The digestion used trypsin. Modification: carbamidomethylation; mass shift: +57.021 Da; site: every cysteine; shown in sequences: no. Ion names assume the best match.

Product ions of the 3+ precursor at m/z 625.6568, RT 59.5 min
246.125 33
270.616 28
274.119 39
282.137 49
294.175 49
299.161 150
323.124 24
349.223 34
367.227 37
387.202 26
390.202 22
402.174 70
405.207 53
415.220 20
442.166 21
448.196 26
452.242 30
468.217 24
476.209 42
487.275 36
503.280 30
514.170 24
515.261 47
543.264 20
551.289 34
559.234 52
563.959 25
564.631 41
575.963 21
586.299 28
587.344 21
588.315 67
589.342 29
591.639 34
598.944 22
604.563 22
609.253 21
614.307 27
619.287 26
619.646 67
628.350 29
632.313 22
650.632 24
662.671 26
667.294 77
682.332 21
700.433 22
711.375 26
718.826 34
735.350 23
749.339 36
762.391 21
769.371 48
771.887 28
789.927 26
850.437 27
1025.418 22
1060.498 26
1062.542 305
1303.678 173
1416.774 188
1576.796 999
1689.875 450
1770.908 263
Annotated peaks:
294.175 y2 +FK
667.294 y5 +EDE
1062.542 y9
588.315 y10^2 +L
1303.678 y11 +Q
1416.774 y12 +L
1576.796 y13 +C
1689.875 y14 +I
405.207 y3-H2O
442.166 b4-NH3
682.332 b6-H2O
619.646 precursor-H2O^3
246.125 int. IC-CO
274.119 int. IC
387.202 int. ICL
515.261 int. ICLQ
Proposed peptide: NAICLQLPIGKEDEFK
Conf.: 90%
Modifications: only the fixed ones; Backbone bonds with an ion: 8 of 15; Precursor neutral mass: 1873.949 Da; Residues the ladder does not order: N1-A2, P8-K11, E12-E14, F15-K16